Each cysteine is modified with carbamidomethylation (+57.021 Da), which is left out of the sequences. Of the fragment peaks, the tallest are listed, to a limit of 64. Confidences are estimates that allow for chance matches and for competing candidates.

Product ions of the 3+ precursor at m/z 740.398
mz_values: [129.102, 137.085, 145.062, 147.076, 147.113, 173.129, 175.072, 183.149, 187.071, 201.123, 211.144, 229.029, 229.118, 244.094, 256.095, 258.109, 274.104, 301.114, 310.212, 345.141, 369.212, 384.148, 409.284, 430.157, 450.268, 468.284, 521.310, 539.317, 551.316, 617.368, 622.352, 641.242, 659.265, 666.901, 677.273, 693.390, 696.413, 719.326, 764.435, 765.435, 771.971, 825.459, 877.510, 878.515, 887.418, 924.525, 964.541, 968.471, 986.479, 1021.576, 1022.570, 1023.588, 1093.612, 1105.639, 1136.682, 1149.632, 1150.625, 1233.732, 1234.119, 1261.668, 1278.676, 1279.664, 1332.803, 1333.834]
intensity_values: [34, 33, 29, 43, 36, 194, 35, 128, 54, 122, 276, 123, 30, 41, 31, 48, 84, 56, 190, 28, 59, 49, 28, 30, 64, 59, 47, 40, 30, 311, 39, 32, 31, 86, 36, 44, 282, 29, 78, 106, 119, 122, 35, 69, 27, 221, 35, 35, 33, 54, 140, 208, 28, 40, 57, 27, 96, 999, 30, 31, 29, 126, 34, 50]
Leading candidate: SSSGEAGTPLVPIVVEPARPGAK
P(correct): 0.90
Lower-ranked matches: -
Mods: none
Elemental formula: C97H163N27O32
Theoretical neutral mass: 2218.1957 Da
Explained intensity: 70%
Bonds covered: 10 of 22
Species: Homo sapiens
Order not shown by the fragments: S3-T8, P9-L10, P17-A22
What each peak is: y1 = 147.113, y7 = 696.413, y8 = 825.459, y9 = 924.525, y10 = 1023.588, y11 = 1136.682, y12 = 1233.732, y12^2+ = 617.368, y13 = 1332.803, y13^2+ = 666.901, y15^2+ = 771.971, b2 = 175.072, b8 = 677.273, b10 = 887.418, b11 = 986.479, y1-H2O = 129.102, y2-NH3 = 201.123, y18-H2O^2+ = 877.510, b3-H2O = 244.094, b4-H2O = 301.114, b5-H2O = 430.157, b8-H2O = 659.265, b11-H2O = 968.471, a2 = 147.076, internal SG = 145.062, internal PL-CO = 183.149, internal GE = 187.071, internal PL = 211.144, internal VE = 229.118, internal SGE-H2O = 256.095, internal GEA = 258.109, internal SGE = 274.104, internal PLV = 310.212, internal SGEA = 345.141, internal GTPL = 369.212, internal VPIV = 409.284

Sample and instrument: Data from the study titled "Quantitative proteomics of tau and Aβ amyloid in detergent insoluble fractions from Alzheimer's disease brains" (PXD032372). Sample: Homo sapiens. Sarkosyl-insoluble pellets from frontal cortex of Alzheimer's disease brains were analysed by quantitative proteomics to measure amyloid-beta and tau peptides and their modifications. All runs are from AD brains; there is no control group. Sample conditions: material: frontal cortex; clinical group: Alzheimer's disease. Proteins were subjected to digestion with trypsin. Run on Orbitrap Eclipse, fragmented with HCD.